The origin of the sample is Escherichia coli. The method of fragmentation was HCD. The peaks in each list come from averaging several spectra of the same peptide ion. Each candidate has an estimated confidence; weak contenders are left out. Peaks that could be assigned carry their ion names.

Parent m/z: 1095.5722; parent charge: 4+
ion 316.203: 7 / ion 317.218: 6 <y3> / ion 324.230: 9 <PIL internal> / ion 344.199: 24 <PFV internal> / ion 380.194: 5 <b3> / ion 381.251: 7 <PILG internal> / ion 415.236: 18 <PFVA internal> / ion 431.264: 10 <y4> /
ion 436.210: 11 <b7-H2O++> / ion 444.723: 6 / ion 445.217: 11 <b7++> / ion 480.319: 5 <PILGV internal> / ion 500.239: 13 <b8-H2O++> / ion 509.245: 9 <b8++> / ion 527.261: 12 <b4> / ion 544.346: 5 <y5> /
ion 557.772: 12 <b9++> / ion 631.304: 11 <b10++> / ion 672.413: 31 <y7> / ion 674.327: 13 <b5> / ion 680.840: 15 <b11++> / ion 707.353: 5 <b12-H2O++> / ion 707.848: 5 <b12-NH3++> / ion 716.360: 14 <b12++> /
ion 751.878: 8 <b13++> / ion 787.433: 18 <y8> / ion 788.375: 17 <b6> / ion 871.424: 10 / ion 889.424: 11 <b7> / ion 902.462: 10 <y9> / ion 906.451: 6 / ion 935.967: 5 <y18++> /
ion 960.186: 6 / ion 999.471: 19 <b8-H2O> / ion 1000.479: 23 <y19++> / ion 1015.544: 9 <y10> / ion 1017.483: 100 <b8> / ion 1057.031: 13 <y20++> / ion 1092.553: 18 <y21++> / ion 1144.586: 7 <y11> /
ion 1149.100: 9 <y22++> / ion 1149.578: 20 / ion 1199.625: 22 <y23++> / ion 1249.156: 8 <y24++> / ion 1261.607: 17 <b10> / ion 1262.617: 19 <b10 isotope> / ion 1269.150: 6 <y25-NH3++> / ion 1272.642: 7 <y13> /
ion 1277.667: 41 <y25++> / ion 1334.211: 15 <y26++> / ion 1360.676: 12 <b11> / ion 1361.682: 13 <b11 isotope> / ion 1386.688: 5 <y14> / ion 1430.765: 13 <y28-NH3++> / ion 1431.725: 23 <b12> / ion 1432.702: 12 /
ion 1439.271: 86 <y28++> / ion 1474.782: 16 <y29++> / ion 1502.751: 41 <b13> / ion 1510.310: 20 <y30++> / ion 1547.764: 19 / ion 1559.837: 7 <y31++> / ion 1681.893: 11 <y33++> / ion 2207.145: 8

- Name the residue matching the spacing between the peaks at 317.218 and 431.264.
  Delta = 114.046; match: asparagine (N) (residue mass 114.043).

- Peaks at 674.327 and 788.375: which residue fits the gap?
  Between the peaks lies a gap of 114.048, matching asparagine (N), for which the residue mass is 114.043.

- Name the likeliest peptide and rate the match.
  HLEFFNTQPFVAAPILGVTLALEEQRANGAEIDDGAINGIK
Match confidence: confident, 99%

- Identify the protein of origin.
  PTS system mannose-specific EIID component (manZ, P69805), residues 68 to 108.

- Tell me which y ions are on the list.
  y3, y4, y5, y7, y8, y9, y10, y11, y13, y14, y18, y19, y20, y21, y22, y23, y24, y25, y26, y28, y29, y30, y31 and y33.